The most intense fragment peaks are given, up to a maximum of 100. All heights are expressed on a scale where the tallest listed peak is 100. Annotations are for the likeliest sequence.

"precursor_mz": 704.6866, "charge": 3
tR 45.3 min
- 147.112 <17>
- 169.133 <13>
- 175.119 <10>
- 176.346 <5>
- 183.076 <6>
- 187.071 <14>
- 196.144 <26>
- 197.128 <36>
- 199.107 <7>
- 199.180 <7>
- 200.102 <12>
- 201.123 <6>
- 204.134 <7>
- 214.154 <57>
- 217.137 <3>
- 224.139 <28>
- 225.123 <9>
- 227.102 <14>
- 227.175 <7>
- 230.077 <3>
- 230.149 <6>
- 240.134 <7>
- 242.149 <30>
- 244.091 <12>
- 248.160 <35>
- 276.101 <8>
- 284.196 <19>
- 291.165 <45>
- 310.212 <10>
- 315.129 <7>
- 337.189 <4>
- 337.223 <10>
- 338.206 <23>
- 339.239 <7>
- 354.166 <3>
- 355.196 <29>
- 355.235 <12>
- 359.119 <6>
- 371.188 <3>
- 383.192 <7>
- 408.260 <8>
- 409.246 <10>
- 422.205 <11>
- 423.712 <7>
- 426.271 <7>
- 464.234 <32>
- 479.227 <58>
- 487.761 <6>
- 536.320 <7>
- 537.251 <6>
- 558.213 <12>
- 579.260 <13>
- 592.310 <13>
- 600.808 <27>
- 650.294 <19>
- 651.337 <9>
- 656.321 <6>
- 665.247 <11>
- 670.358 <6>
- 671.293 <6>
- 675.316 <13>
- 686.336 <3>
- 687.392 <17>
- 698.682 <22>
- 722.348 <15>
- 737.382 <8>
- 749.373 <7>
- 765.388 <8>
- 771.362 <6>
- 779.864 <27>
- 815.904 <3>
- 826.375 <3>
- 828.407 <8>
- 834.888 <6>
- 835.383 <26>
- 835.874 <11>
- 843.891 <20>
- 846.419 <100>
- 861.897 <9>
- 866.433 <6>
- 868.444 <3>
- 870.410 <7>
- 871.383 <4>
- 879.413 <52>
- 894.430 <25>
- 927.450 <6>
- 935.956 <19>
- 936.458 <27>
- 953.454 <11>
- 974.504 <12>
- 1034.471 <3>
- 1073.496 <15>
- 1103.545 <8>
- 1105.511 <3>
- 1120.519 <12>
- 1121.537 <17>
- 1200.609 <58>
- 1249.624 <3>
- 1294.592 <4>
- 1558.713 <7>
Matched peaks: y1 147.112, y2 248.160, y4 464.234, y5 579.260, y6 650.294, y7 749.373, y8 846.419, y8(2+) 423.712, y9 974.504, y9(2+) 487.761, y10 1103.545, y11 1200.609, y11(2+) 600.808, y13(2+) 722.348, y14 1558.713, y14(2+) 779.864, y15(2+) 843.891, y16(2+) 879.413, y17(2+) 935.956, b2 242.149, b3 355.235, b4 426.271, y2-18 230.149, y8-18 828.407, y12-18(2+) 656.321, y14-17(2+) 771.362, y15-18(2+) 834.888, y15-17(2+) 835.383, y16-18(2+) 870.410, y17-17(2+) 927.450, b2-18 224.139, b2-17 225.123, b3-18 337.223, b3-17 338.206, b4-18 408.260, b4-17 409.246, b5-18 536.320, b6-18 651.337, b7-18 765.388, b8-18 894.430, b10-18 1120.519, b15-18(2+) 815.904, a2 214.154, parent-18(3+) 698.682, internal-PV-28 169.133, internal-AD 187.071, internal-PV 197.128, internal-EP-28 199.107, internal-LI-28 199.180, internal-AQ 200.102, internal-EP 227.102, internal-LI 227.175, internal-DN 230.077, internal-QD 244.091, internal-AQD 315.129, internal-PEK-18 337.189, internal-PEK 355.196, internal-DNE 359.119, internal-PVAD 383.192, y17(2+) isotope 936.458
Proposed peptide: QLIAQDNEPEKPVADSETK
Reliability: confident, 99%
Monoisotopic mass: 2111.0382 Da; Intensity explained: 71%; Cleavage: one end was not made by the enzyme

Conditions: Species of origin: Mus musculus. Experimental condition: material: whole brain; genotype: wild type (Grb2 fl/fl control). Digestion protease: trypsin. Mass spectrometer: Q Exactive Plus. Fragmentation method: HCD.